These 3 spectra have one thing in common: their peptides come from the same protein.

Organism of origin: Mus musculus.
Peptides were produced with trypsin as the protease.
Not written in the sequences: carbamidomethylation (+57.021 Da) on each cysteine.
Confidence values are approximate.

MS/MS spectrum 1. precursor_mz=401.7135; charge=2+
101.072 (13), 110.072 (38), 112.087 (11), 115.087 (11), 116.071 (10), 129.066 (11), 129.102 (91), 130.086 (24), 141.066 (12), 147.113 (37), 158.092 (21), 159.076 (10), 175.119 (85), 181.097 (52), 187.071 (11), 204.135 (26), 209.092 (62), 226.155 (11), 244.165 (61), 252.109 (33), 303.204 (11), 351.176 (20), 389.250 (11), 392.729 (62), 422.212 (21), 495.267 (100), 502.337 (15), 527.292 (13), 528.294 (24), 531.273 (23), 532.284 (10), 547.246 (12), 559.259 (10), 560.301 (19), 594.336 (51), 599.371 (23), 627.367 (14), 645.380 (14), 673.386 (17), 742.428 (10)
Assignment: [Gln->pyro-Glu]-QPVGGHPK 0.99
Fragment ions:
101.072 13 imm. Q
110.072 38 imm. H
112.087 11 ?
115.087 11 ?
116.071 10 ?
129.066 11 ?
129.102 91 y1-H2O
130.086 24 y1-NH3
141.066 12 ?
147.113 37 y1
158.092 21 ?
159.076 10 ?
175.119 85 ?
181.097 52 a2
187.071 11 ?
204.135 26 ?
209.092 62 b2
226.155 11 y2-H2O
244.165 61 y2
252.109 33 int(GGH)
303.204 11 ?
351.176 20 int(VGGH)
389.250 11 ?
392.729 62 ?
422.212 21 ?
495.267 100 y5
502.337 15 ?
527.292 13 ?
528.294 24 ?
531.273 23 ?
532.284 10 ?
547.246 12 ?
559.259 10 b6
560.301 19 ?
594.336 51 y6
599.371 23 ?
627.367 14 ?
645.380 14 ?
673.386 17 ?
742.428 10 ?

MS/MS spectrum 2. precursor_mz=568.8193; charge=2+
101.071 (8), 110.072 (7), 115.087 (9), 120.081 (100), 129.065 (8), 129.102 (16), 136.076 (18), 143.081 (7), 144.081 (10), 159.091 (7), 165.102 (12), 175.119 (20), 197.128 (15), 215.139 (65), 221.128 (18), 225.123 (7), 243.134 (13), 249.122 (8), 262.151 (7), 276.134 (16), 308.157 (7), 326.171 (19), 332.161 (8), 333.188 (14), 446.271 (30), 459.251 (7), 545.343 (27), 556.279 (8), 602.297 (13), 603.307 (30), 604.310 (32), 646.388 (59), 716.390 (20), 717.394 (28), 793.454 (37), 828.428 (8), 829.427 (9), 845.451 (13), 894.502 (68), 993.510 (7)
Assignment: EITFTVLASR 0.99
Fragment ions:
101.071 8 ?
110.072 7 ?
115.087 9 ?
120.081 100 imm. F
129.065 8 ?
129.102 16 ?
136.076 18 ?
143.081 7 ?
144.081 10 ?
159.091 7 ?
165.102 12 ?
175.119 20 y1
197.128 15 ?
215.139 65 a2
221.128 18 int(TF-CO)
225.123 7 b2-H2O
243.134 13 b2
249.122 8 int(TF)
262.151 7 y2
276.134 16 ?
308.157 7 ?
326.171 19 b3-H2O
332.161 8 ?
333.188 14 y3
446.271 30 y4
459.251 7 ?
545.343 27 y5
556.279 8 ?
602.297 13 ?
603.307 30 ?
604.310 32 ?
646.388 59 y6
716.390 20 ?
717.394 28 ?
793.454 37 y7
828.428 8 ?
829.427 9 ?
845.451 13 ?
894.502 68 y8
993.510 7 ?

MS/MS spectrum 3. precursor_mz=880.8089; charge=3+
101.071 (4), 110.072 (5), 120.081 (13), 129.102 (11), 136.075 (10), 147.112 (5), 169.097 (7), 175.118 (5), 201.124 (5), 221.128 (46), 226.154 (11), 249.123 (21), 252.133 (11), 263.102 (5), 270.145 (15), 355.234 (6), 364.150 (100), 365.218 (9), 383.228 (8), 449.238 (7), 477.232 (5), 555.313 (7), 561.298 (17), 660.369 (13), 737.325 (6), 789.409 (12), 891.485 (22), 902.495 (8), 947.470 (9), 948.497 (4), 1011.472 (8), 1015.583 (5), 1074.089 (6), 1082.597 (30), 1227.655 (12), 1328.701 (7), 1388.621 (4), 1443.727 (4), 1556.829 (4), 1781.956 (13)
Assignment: TFDLPATIPKLDTPDLLEVGTQQK 0.99
Fragment ions:
101.071 4 imm. Q
110.072 5 ?
120.081 13 imm. F
129.102 11 y1-H2O
136.075 10 ?
147.112 5 y1
169.097 7 int(PA)
175.118 5 ?
201.124 5 ?
221.128 46 a2
226.154 11 int(PK)
249.123 21 b2
252.133 11 int(PAT-H2O)
263.102 5 int(FD)
270.145 15 int(PAT)
355.234 6 ?
364.150 100 b3
365.218 9 ?
383.228 8 int(LPAT)
449.238 7 a4
477.232 5 b4
555.313 7 int(PKLDT)
561.298 17 y5
660.369 13 y6
737.325 6 ?
789.409 12 y7
891.485 22 y16^2
902.495 8 y8
947.470 9 ?
948.497 4 ?
1011.472 8 ?
1015.583 5 y9
1074.089 6 y20-NH3^2
1082.597 30 y20^2
1227.655 12 y11
1328.701 7 y12
1388.621 4 ?
1443.727 4 y13
1556.829 4 y14
1781.956 13 y16

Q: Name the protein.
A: Intercellular adhesion molecule 1 (Icam1, P13597).

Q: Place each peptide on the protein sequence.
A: QPVGGHPK (159-166), EITFTVLASR (170-179), TFDLPATIPKLDTPDLLEVGTQQK (213-236).

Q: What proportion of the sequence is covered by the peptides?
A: 42 of 537 amino acid residues (8%).